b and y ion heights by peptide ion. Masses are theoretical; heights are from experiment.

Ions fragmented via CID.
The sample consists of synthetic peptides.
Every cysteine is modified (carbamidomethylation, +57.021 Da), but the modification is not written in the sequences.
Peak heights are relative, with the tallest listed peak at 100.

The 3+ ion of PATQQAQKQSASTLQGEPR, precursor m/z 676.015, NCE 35
* 201.111 [1] y3^2
* 229.622 [1] y4^2
* 270.145 [5] b3
* 272.172 [52] y2
* 350.193 [3] y6^2
* 398.203 [9] b4
* 400.717 [1] y7^2
* 401.214 [10] y3
* 427.230 [1] b8^2
* 444.233 [2] y8^2
* 458.236 [64] y4
* 491.259 [11] b9^2
* 523.267 [1] y10^2
* 526.262 [22] b5
* 534.775 [13] b10^2
* 570.294 [25] b11^2
* 586.294 [80] y5
* 587.297 [27] y11^2
* 597.299 [16] b6
* 613.810 [15] b12^2
* 651.344 [13] y12^2
* 664.334 [100] b13^2
* 699.378 [45] y6
* 715.373 [3] y13^2
* 720.876 [22] b14^2
* 725.358 [32] b7
* 750.892 [12] y14^2
* 784.905 [62] b15^2
* 800.426 [27] y7
* 813.416 [13] b16^2
* 814.921 [7] y15^2
* 853.453 [13] b8
* 877.937 [72] b17^2
* 878.950 [20] y16^2
* 887.458 [61] y8
* 926.463 [2] b18^2
* 958.495 [20] y9
* 964.993 [5] y18^2
* 981.511 [5] b9
* 1045.527 [20] y10
* 1068.543 [2] b10
* 1139.580 [5] b11
* 1173.586 [4] y11
* 1226.612 [2] b12
* 1327.660 [1] b13
* 1440.744 [1] b14

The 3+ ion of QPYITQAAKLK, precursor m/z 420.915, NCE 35
* 147.113 [1] y1
* 194.650 [1] y3^2
* 226.119 [1] b2
* 230.168 [3] y4^2
* 260.197 [1] y2
* 265.687 [6] y5^2
* 329.716 [10] y6^2
* 380.240 [100] y7^2
* 388.292 [3] y3
* 389.182 [1] b3
* 436.782 [23] y8^2
* 459.329 [12] y4
* 501.274 [1] b9^2
* 502.266 [1] b4
* 518.313 [64] y9^2
* 530.366 [23] y5
* 557.816 [6] b10^2
* 603.314 [1] b5
* 658.425 [4] y6
* 759.472 [1] y7
* 802.409 [1] b7
* 872.556 [1] y8
* 873.446 [1] b8
* 1001.541 [1] b9

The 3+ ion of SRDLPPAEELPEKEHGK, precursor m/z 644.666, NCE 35
* 204.134 [3] y2
* 244.140 [1] b2
* 285.156 [3] b5^2
* 299.669 [1] y5^2
* 333.682 [3] b6^2
* 341.193 [8] y3
* 359.167 [5] b3
* 364.190 [1] y6^2
* 369.201 [4] b7^2
* 412.717 [28] y7^2
* 433.722 [21] b8^2
* 469.259 [28] y8^2
* 470.236 [7] y4
* 472.251 [17] b4
* 498.243 [44] b9^2
* 533.780 [5] y9^2
* 554.785 [15] b10^2
* 569.304 [6] b5
* 598.301 [12] y10^2
* 598.331 [12] y5
* 603.312 [2] b11^2
* 633.820 [1] y11^2
* 666.357 [1] b6
* 667.833 [1] b12^2
* 682.346 [1] y12^2
* 727.373 [6] y6
* 730.873 [9] y13^2
* 731.880 [2] b13^2
* 737.394 [14] b7
* 787.415 [10] y14^2
* 796.402 [13] b14^2
* 824.426 [100] y7
* 844.928 [4] y15^2
* 864.931 [19] b15^2
* 866.437 [23] b8
* 893.442 [9] b16^2
* 937.510 [7] y8
* 995.479 [58] b9
* 1066.553 [3] y9
* 1108.563 [23] b10
* 1195.595 [1] y10
* 1205.616 [1] b11
* 1266.632 [1] y11
* 1334.659 [2] b12
* 1363.685 [1] y12
* 1462.754 [1] b13
* 1573.822 [1] y14
* 1591.796 [1] b14

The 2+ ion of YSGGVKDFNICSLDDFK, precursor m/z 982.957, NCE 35
* 294.181 [16] y2
* 308.124 [1] b3
* 365.146 [3] b4
* 409.208 [20] y3
* 464.214 [10] b5
* 499.237 [1] y8^2
* 524.235 [15] y4
* 541.269 [2] b10^2
* 592.309 [5] b6
* 621.285 [1] b11^2
* 637.319 [9] y5
* 687.306 [2] y11^2
* 707.336 [19] b7
* 721.343 [3] b13^2
* 724.351 [31] y6
* 751.353 [20] y12^2
* 800.887 [7] y13^2
* 829.398 [13] y14^2
* 836.370 [9] b15^2
* 854.404 [18] b8
* 857.909 [54] y15^2
* 884.382 [54] y7
* 901.425 [23] y16^2
* 909.904 [9] b16^2
* 968.447 [17] b9
* 997.466 [19] y8
* 1081.531 [39] b10
* 1111.509 [32] y9
* 1241.562 [23] b11
* 1258.577 [56] y10
* 1328.594 [8] b12
* 1373.604 [82] y11
* 1441.678 [14] b13
* 1501.699 [47] y12
* 1556.705 [41] b14
* 1600.768 [2] y13
* 1657.789 [2] y14
* 1671.732 [100] b15
* 1714.811 [1] y15
* 1801.843 [2] y16
* 1818.800 [9] b16

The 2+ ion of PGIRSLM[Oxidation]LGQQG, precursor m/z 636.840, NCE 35
* 204.098 [8] y2
* 268.166 [3] b3
* 332.156 [4] y3
* 386.213 [3] b7^2
* 389.178 [12] y4
* 424.267 [14] b4
* 471.266 [8] b9^2
* 502.262 [14] y5
* 503.261 [10] y9^2
* 511.299 [5] b5
* 535.295 [33] b10^2
* 588.314 [6] y11^2
* 599.324 [100] b11^2
* 624.383 [21] b6
* 649.297 [3] y6
* 762.381 [4] y7
* 771.418 [31] b7
* 849.413 [4] y8
* 884.502 [32] b8
* 941.524 [22] b9
* 1005.515 [7] y9
* 1069.582 [35] b10
* 1118.599 [1] y10
* 1197.641 [1] b11

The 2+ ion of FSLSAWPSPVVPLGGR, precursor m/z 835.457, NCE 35
* 235.108 [1] b2
* 289.162 [1] y3
* 348.192 [1] b3
* 397.748 [1] y8^2
* 402.246 [1] y4
* 435.224 [1] b4
* 441.264 [1] y9^2
* 489.790 [1] y10^2
* 499.299 [23] y5
* 506.261 [3] b5
* 582.830 [8] y11^2
* 598.367 [5] y6
* 618.348 [1] y12^2
* 661.864 [1] y13^2
* 692.340 [15] b6
* 697.436 [1] y7
* 718.406 [6] y14^2
* 761.922 [1] y15^2
* 789.393 [2] b7
* 794.488 [12] y8
* 876.425 [5] b8
* 881.520 [3] y9
* 973.478 [1] b9
* 978.573 [100] y10
* 1072.546 [3] b10
* 1164.652 [20] y11
* 1171.615 [14] b11
* 1235.690 [2] y12
* 1268.667 [1] b12
* 1322.722 [1] y13
* 1381.751 [1] b13
* 1435.806 [1] y14
* 1438.773 [1] b14
* 1495.794 [1] b15
* 1522.838 [1] y15

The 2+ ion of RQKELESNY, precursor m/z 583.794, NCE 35
* 182.081 [5] y1
* 271.656 [1] b4^2
* 285.167 [19] b2
* 296.124 [18] y2
* 328.198 [4] b5^2
* 383.156 [15] y3
* 392.719 [12] b6^2
* 413.262 [26] b3
* 436.235 [35] b7^2
* 441.714 [2] y7^2
* 493.257 [59] b8^2
* 505.743 [1] y8^2
* 512.199 [6] y4
* 542.305 [35] b4
* 625.283 [9] y5
* 655.389 [49] b5
* 754.325 [2] y6
* 784.431 [100] b6
* 871.463 [32] b7
* 882.420 [6] y7
* 985.506 [4] b8
* 1010.479 [3] y8

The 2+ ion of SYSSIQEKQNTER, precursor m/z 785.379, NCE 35
* 251.103 [9] b2
* 304.162 [3] y2
* 338.135 [4] b3
* 388.206 [2] y6^2
* 405.209 [8] y3
* 425.167 [3] b4
* 452.728 [1] y7^2
* 462.227 [1] b8^2
* 516.757 [4] y8^2
* 519.252 [28] y4
* 526.256 [1] b9^2
* 538.251 [4] b5
* 573.299 [16] y9^2
* 583.278 [1] b10^2
* 616.815 [37] y10^2
* 633.802 [4] b11^2
* 647.311 [59] y5
* 660.331 [98] y11^2
* 666.309 [3] b6
* 698.323 [1] b12^2
* 741.863 [10] y12^2
* 775.406 [53] y6
* 795.352 [5] b7
* 904.448 [70] y7
* 923.447 [5] b8
* 1032.507 [100] y8
* 1051.505 [15] b9
* 1145.591 [17] y9
* 1165.548 [5] b10
* 1232.623 [11] y10
* 1266.596 [3] b11
* 1319.655 [13] y11
* 1395.639 [7] b12
* 1482.718 [1] y12

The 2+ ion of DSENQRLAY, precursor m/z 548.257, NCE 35
* 182.081 [31] y1
* 203.066 [2] b2
* 253.118 [17] y2
* 325.685 [1] y5^2
* 332.109 [2] b3
* 366.202 [6] y3
* 382.706 [1] y6^2
* 422.201 [8] b7^2
* 446.152 [3] b4
* 447.227 [7] y7^2
* 457.720 [100] b8^2
* 490.743 [3] y8^2
* 522.303 [12] y4
* 574.210 [4] b5
* 650.362 [6] y5
* 730.311 [11] b6
* 764.405 [11] y6
* 843.396 [29] b7
* 893.448 [3] y7
* 914.433 [67] b8
* 980.480 [1] y8

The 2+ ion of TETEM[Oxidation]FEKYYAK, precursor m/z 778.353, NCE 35
* 218.150 [1] y2
* 231.098 [6] b2
* 332.145 [3] b3
* 381.213 [19] y3
* 461.188 [6] b4
* 544.277 [26] y4
* 548.263 [6] y8^2
* 588.250 [1] b9^2
* 608.223 [3] b5
* 612.784 [9] y9^2
* 663.308 [100] y10^2
* 669.782 [2] b10^2
* 672.372 [26] y5
* 705.300 [4] b11^2
* 727.829 [12] y11^2
* 755.292 [4] b6
* 801.414 [18] y6
* 884.334 [11] b7
* 948.483 [27] y7
* 1012.429 [7] b8
* 1095.518 [23] y8
* 1175.493 [15] b9
* 1224.561 [6] y9
* 1325.608 [12] y10
* 1338.556 [24] b10
* 1409.593 [22] b11

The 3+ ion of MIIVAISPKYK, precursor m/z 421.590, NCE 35
* 147.113 [1] y1
* 155.592 [1] y2^2
* 245.132 [11] b2
* 268.166 [1] y4^2
* 310.176 [1] y2
* 311.682 [1] y5^2
* 358.216 [1] b3
* 368.224 [1] y6^2
* 403.742 [4] y7^2
* 438.271 [1] y3
* 453.276 [8] y8^2
* 457.284 [1] b4
* 477.296 [1] b9^2
* 509.818 [100] y9^2
* 528.321 [1] b5
* 535.324 [1] y4
* 566.360 [14] y10^2
* 622.356 [2] y5
* 641.405 [1] b6
* 728.438 [1] b7
* 735.440 [1] y6
* 806.477 [4] y7
* 905.545 [1] y8
* 953.585 [1] b9

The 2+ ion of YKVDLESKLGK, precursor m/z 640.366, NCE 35
* 204.134 [4] y2
* 292.166 [33] b2
* 310.176 [1] b5^2
* 317.218 [8] y3
* 331.198 [1] y6^2
* 387.740 [1] y7^2
* 391.234 [25] b3
* 418.213 [1] b7^2
* 445.253 [4] y8^2
* 445.313 [4] y4
* 482.261 [1] b8^2
* 494.787 [4] y9^2
* 506.261 [18] b4
* 532.345 [18] y5
* 538.803 [2] b9^2
* 558.835 [27] y10^2
* 567.314 [3] b10^2
* 619.345 [12] b5
* 661.388 [19] y6
* 748.388 [11] b6
* 774.472 [28] y7
* 835.420 [3] b7
* 889.499 [58] y8
* 963.515 [8] b8
* 988.567 [100] y9
* 1076.599 [11] b9
* 1116.662 [1] y10
* 1133.620 [6] b10